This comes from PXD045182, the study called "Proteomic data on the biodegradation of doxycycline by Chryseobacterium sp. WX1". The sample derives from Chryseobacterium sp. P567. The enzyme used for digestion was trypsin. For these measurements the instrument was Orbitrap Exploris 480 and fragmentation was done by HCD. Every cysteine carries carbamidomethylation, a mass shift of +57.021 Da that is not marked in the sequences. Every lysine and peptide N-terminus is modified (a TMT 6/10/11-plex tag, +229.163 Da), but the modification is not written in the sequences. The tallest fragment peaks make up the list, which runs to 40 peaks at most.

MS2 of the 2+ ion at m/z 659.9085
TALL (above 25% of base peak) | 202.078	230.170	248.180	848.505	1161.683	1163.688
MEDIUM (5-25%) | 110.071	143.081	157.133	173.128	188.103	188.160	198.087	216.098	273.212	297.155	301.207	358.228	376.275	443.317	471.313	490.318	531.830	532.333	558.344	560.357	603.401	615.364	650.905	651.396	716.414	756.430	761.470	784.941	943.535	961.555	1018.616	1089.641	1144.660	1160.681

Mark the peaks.
376.275 y1; 490.318 y2; 603.401 y3; 761.470 y5; 848.505 y6; 1018.616 y8; 301.207 b1; 358.228 b2; 471.313 b3; 558.344 b4; 615.364 b5; 716.414 b6; 943.535 b8; 273.212 a1; 443.317 a3; 650.905 prec-H2O(2+); 651.396 prec-NH3(2+); 230.170 whole tag

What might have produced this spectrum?
AGISGTINK - 99%

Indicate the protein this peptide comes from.
Efflux RND transporter periplasmic adaptor subunit (EG352_04700, A0AAD0YUG5, Chryseobacterium indologenes), residues 169 to 177 (other genes whose proteins hold it: 4).

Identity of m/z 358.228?
The ion at m/z 358.228 is b2, corresponding to the first 2 residues (AG), charge 1+.

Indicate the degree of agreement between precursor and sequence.
Referenced to the computed m/z of 659.9084, the error is +0.2 ppm.

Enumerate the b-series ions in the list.
b1, b2, b3, b4, b5, b6 and b8.